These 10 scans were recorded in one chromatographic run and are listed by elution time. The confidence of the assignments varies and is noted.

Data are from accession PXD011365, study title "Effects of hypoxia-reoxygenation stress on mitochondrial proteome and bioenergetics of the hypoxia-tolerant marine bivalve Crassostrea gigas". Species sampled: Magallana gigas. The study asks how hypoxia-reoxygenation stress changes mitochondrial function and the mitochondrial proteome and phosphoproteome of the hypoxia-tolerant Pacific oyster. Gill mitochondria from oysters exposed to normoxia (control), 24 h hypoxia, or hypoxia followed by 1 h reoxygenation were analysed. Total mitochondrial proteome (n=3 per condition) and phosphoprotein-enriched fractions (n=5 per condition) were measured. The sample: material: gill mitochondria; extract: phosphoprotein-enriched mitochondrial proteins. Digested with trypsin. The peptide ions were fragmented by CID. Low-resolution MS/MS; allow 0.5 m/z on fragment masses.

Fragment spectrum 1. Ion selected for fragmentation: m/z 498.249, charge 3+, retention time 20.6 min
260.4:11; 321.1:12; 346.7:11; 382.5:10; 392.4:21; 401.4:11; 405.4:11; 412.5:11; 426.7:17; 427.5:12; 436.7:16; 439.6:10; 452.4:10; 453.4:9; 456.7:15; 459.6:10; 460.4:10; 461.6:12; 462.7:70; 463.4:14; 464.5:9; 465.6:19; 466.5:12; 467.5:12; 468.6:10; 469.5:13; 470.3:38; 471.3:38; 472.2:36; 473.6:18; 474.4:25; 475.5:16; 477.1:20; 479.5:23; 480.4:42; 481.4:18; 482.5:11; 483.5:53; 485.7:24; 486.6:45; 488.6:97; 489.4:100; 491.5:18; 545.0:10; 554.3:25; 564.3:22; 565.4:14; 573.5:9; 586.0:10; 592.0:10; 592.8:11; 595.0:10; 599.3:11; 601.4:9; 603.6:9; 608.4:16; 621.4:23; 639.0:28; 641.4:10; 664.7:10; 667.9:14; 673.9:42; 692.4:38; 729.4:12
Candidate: SAKPVASC(cam)AM(ox)PVMK (95%)
Monoisotopic mass: 1491.7248 Da; Cleavages seen: 9 of 13; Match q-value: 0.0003
Annotation: 401.4 = b8^2 | 470.3 = y8^2 | 474.4 = y4 | 483.5 = b5 | 554.3 = b6 | 608.4 = b12^2 | 621.4 = y5 | 641.4 = b7 | 667.9 = y12^2 | 673.9 = b13^2 | 692.4 = y6

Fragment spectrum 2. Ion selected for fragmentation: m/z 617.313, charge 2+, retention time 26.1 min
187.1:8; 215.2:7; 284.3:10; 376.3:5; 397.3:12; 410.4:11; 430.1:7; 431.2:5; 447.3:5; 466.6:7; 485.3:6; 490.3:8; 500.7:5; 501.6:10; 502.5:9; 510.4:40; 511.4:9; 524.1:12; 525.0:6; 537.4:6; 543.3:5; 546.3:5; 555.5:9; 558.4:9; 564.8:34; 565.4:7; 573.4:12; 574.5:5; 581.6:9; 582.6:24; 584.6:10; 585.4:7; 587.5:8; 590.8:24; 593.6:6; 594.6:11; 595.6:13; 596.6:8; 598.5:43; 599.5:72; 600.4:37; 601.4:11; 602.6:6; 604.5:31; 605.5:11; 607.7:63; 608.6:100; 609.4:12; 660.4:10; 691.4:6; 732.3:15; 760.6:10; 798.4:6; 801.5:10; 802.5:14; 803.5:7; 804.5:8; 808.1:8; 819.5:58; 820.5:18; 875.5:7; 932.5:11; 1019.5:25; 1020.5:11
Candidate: TLSISQNNNSR (99%)
Monoisotopic mass: 1232.6109 Da; Cleavages seen: 7 of 10; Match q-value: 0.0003
Annotation: 187.1 = a2 | 215.2 = b2 | 284.3 = b3-H2O | 376.3 = y3 | 397.3 = b4-H2O | 410.4 = y7^2 | 490.3 = y4 | 510.4 = y9^2 | 604.5 = y5 | 605.5 = y5 isotope | 608.6 = precursor-H2O^2 | 732.3 = y6 | 801.5 = y7-H2O | 819.5 = y7 | 820.5 = y7 isotope | 932.5 = y8 | 1019.5 = y9 | 1020.5 = y9 isotope

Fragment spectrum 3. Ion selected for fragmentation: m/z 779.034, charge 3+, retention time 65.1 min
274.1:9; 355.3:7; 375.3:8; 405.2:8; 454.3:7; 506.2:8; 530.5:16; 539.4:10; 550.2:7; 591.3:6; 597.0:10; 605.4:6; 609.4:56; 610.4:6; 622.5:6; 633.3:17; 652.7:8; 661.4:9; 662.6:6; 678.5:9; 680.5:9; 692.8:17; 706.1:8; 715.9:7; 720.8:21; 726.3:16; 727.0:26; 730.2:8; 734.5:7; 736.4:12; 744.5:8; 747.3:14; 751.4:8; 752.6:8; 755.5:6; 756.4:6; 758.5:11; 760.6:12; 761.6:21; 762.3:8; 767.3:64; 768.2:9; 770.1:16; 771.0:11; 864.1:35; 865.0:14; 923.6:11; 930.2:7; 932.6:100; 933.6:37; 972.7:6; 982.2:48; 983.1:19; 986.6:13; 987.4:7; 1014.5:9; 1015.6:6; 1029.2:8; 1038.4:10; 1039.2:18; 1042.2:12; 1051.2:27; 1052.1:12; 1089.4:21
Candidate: GTTLVHFEEEDQSKKEIESE (99%)
Monoisotopic mass: 2334.0863 Da; Cleavages seen: 14 of 19; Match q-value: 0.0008
Annotation: 355.3 = b4-H2O | 454.3 = b5-H2O | 539.4 = y9^2 | 591.3 = b6-H2O | 597.0 = y10^2 | 609.4 = b6 | 610.4 = b6 isotope | 661.4 = y11^2 | 730.2 = b19^3 | 734.5 = y6 | 756.4 = b7 | 864.1 = y14^2 | 923.6 = y15-H2O^2 | 930.2 = b16^2 | 932.6 = y15^2 | 982.2 = y16^2 | 986.6 = b17^2 | 1014.5 = b9 | 1015.6 = b9 isotope | 1038.4 = y17^2 | 1042.2 = b18-H2O^2 | 1051.2 = b18^2 | 1089.4 = y18^2

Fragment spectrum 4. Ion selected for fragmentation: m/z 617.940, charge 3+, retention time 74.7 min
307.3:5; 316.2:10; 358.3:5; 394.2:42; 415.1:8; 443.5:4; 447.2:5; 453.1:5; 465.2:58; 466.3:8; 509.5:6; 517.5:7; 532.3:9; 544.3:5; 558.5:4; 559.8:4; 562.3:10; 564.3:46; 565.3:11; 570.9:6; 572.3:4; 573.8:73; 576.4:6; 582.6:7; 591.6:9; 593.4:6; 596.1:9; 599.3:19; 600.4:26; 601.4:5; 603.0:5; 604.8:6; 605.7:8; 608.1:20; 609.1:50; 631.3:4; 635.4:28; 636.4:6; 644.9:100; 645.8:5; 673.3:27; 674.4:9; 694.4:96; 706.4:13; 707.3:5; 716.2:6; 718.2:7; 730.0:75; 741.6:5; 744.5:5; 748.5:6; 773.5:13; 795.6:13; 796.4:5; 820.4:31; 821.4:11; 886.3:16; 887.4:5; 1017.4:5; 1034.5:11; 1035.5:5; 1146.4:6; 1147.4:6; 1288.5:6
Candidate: VPESTQDEMEAAVASC(cam)K (99%)
Monoisotopic mass: 1850.8026 Da; Cleavages seen: 9 of 16; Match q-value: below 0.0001
Annotation: 307.3 = y2 | 394.2 = y3 | 447.2 = y4-H2O | 465.2 = y4 | 466.3 = y4 isotope | 564.3 = y5 | 565.3 = y5 isotope | 573.8 = b10^2 | 600.4 = b11-H2O^2 | 605.7 = y11^2 | 609.1 = b11^2 | 635.4 = y6 | 636.4 = y6 isotope | 644.9 = b12^2 | 694.4 = b13^2 | 706.4 = y7 | 707.3 = y7 isotope | 730.0 = b14^2 | 773.5 = b15^2 | 886.3 = b8 | 887.4 = b8 isotope | 1017.4 = b9 | 1146.4 = b10 | 1288.5 = b12

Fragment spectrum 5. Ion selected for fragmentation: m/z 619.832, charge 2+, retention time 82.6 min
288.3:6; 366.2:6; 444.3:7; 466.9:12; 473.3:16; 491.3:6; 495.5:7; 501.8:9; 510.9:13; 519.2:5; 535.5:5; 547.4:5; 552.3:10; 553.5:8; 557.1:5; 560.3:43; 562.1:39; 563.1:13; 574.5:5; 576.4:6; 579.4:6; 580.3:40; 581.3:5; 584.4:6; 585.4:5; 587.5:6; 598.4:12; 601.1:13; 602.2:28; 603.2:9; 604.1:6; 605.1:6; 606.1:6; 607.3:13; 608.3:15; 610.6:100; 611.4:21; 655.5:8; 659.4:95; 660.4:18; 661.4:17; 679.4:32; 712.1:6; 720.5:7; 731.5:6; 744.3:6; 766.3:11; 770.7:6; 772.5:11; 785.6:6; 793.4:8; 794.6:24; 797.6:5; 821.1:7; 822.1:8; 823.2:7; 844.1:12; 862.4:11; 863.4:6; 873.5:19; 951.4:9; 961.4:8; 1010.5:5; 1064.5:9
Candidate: AFM(ox)TLVSNALR (99%)
Monoisotopic mass: 1237.6489 Da; Cleavages seen: 9 of 10; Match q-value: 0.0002
Annotation: 288.3 = y2 | 366.2 = b3 | 473.3 = y4 | 510.9 = y9^2 | 552.3 = a5 | 560.3 = y5 | 580.3 = b5 | 581.3 = b5 isotope | 584.4 = y10^2 | 610.6 = precursor-H2O^2 | 659.4 = y6 | 660.4 = y6 isotope | 679.4 = b6 | 766.3 = b7 | 772.5 = y7 | 862.4 = b8-H2O | 873.5 = y8 | 951.4 = b9 | 1064.5 = b10

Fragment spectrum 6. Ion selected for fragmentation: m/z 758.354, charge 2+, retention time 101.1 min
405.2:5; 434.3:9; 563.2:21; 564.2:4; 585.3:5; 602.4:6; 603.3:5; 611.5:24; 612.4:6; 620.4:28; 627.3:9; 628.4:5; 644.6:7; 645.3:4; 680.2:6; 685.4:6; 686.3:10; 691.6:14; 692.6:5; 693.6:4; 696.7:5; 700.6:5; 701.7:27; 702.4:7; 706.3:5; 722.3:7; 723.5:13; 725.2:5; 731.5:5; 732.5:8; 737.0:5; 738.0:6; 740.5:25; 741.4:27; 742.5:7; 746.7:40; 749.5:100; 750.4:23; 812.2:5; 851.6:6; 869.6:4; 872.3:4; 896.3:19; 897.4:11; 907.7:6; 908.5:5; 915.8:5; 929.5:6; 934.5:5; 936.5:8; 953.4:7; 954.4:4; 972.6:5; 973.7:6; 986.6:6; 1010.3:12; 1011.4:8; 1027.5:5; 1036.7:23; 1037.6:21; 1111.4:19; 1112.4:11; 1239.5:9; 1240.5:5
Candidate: IYQTNFWEQMR (99%)
Monoisotopic mass: 1514.6976 Da; Cleavages seen: 7 of 10; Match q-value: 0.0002
Annotation: 405.2 = b3 | 434.3 = y3 | 563.2 = y4 | 564.2 = y4 isotope | 620.4 = y9^2 or b5 | 701.7 = y10^2 | 749.5 = precursor-H2O^2 | 896.3 = y6 | 897.4 = y6 isotope | 953.4 = b7 | 954.4 = b7 isotope | 1010.3 = y7 | 1011.4 = y7 isotope | 1111.4 = y8 | 1112.4 = y8 isotope | 1239.5 = y9 | 1240.5 = y9 isotope

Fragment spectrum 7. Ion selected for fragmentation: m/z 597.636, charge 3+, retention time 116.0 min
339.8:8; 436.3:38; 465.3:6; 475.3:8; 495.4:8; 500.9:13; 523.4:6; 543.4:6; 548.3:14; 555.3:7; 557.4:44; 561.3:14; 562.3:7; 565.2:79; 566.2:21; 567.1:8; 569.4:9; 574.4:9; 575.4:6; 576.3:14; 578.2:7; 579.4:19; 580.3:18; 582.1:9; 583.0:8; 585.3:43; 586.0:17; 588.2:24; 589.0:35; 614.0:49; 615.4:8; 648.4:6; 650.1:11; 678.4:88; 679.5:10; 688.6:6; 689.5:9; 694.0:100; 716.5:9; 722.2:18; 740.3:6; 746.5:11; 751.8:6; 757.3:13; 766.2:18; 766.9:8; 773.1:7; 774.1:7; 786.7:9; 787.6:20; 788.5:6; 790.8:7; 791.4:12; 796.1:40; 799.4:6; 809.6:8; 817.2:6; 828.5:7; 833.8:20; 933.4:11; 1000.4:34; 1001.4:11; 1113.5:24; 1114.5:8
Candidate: HNLEAIIHGKQC(cam)DGAK (80%); else something else (20%)
Annotation: 500.9 = y9^2 | 557.4 = y10^2 or b10^2 | 565.2 = b5 | 566.2 = b5 isotope | 614.0 = y11^2 | 678.4 = b6 or y6 | 787.6 = b14^2 | 791.4 = b7 | 1000.4 = y9 | 1001.4 = y9 isotope | 1113.5 = y10 or b10

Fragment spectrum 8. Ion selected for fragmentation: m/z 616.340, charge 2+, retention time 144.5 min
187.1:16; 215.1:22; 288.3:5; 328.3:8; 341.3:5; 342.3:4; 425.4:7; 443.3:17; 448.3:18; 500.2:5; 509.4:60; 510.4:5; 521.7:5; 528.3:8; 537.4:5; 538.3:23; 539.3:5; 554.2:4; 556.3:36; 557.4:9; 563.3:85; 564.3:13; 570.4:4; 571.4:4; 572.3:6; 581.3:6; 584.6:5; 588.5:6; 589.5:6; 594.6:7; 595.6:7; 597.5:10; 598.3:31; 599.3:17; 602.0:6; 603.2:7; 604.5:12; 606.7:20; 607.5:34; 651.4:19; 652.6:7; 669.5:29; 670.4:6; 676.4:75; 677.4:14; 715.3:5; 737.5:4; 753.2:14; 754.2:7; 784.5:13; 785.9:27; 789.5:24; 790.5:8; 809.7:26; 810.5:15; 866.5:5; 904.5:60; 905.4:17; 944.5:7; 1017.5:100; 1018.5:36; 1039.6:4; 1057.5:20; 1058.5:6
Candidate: TIIDLIDC(cam)IR (99%)
Monoisotopic mass: 1230.6642 Da; Cleavages seen: 8 of 9; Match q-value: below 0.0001
Annotation: 187.1 = a2 | 215.1 = b2 | 288.3 = y2 | 328.3 = b3 | 425.4 = b4-H2O | 443.3 = b4 | 448.3 = y3 | 509.4 = y8^2 | 538.3 = b5-H2O | 556.3 = b5 | 557.4 = b5 isotope | 563.3 = y4 | 564.3 = y4 isotope | 607.5 = precursor-H2O^2 | 651.4 = b6-H2O | 652.6 = b6-H2O isotope | 669.5 = b6 | 670.4 = b6 isotope | 676.4 = y5 | 677.4 = y5 isotope | 784.5 = b7 | 789.5 = y6 | 790.5 = y6 isotope | 904.5 = y7 | 905.4 = y7 isotope | 944.5 = b8 | 1017.5 = y8 | 1018.5 = y8 isotope | 1039.6 = b9-H2O | 1057.5 = b9 | 1058.5 = b9 isotope

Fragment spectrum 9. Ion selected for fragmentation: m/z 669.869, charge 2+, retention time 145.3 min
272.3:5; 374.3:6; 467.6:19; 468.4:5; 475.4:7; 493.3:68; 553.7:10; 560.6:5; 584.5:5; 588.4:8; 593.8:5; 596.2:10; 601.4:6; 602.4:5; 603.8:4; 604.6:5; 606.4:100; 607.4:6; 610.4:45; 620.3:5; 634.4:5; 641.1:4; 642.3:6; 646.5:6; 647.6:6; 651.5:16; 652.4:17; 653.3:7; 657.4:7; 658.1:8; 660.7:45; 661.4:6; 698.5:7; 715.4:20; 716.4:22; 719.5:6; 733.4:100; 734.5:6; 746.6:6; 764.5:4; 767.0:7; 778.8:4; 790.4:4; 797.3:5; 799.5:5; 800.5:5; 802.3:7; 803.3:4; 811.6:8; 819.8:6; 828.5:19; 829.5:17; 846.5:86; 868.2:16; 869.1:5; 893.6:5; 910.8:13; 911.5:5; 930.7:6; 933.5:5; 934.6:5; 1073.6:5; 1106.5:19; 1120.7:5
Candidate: TVFNSAILPYLT (90%)
Monoisotopic mass: 1337.7231 Da; Cleavages seen: 4 of 11; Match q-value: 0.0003
Annotation: 493.3 = y4 | 588.4 = y5-H2O | 606.4 = y5 | 607.4 = y5 isotope | 620.3 = b6 | 660.7 = precursor-H2O^2 | 715.4 = b7-H2O | 716.4 = b7-NH3 | 719.5 = y6 | 733.4 = b7 | 734.5 = b7 isotope | 828.5 = b8-H2O | 846.5 = b8 | 1106.5 = b10 | 1120.7 = y10-H2O

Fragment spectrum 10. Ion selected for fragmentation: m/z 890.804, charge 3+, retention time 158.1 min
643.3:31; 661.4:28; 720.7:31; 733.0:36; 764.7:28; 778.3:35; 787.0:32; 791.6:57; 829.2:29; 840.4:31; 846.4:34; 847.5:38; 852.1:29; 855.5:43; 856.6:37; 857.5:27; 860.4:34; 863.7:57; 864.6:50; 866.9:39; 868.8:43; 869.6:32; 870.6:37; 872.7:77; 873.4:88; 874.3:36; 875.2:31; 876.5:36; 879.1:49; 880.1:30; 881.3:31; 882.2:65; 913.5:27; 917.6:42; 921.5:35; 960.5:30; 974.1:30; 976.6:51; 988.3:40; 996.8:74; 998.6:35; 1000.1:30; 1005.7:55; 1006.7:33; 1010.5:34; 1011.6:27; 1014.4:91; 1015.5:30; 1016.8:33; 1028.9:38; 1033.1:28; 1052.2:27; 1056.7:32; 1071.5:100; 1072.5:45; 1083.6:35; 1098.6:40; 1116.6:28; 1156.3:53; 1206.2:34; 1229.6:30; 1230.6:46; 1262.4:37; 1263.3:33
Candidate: DMISTIGGNVLAAIATAGPANQVNMLK (90%)
Monoisotopic mass: 2669.3881 Da; Cleavages seen: 10 of 26; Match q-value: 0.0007
Annotation: 661.4 = b6 | 764.7 = b16^2 | 829.2 = b18^2 or y7-NH3 | 846.4 = y7 | 917.6 = y8 | 988.3 = b10 | 1005.7 = y21^2 | 1014.4 = y9 | 1015.5 = y9 isotope | 1071.5 = y10 | 1072.5 = y10 isotope | 1083.6 = b23^2 | 1156.3 = y24^2 | 1206.2 = b25^2